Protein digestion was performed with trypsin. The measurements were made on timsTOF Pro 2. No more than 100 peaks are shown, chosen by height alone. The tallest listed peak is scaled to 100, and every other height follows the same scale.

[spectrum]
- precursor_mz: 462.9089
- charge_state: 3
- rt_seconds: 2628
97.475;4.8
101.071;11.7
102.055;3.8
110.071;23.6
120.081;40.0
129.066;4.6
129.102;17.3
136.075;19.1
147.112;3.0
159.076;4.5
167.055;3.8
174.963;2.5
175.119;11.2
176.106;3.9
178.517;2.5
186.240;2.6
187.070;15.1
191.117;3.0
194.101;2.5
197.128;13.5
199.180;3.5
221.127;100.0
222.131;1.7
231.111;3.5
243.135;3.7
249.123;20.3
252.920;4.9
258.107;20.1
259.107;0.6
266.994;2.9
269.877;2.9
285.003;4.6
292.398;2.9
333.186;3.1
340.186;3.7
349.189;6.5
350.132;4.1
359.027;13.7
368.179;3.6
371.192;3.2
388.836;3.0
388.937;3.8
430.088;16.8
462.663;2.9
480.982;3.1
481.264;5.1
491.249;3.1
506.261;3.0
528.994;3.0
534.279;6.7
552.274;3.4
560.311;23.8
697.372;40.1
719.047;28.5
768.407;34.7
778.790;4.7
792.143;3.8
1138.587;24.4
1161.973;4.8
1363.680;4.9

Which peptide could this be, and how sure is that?
TFAGELAHNLSAR
Conf.: secure, 99%
Other possibilities: none in contention

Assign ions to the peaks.
mz,ion
221.127,a2
697.372,y6
120.081,F immonium
768.407,y7
1138.587,y11
560.311,y5
110.071,H immonium
249.123,b2
258.107,AGE internal
187.070,GE internal
101.071,AG-28 internal
175.119,y1
534.279,y10^2+
349.189,y6^2+
129.066,AG internal
159.076,SA internal
102.055,E immonium
340.186,y6-18^2+
243.135,EL internal
231.111,b2-18
371.192,AGEL internal
333.186,y3
222.131,a2 iso1

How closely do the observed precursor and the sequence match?
Expected m/z 462.9090; deviation -0.2 ppm.

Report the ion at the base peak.
The ion observed at m/z 221.127 is a2. It represents the first 2 residues (TF), charge 1+, minus CO.

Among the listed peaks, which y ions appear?
y1, y3, y5, y6, y7, y10 and y11.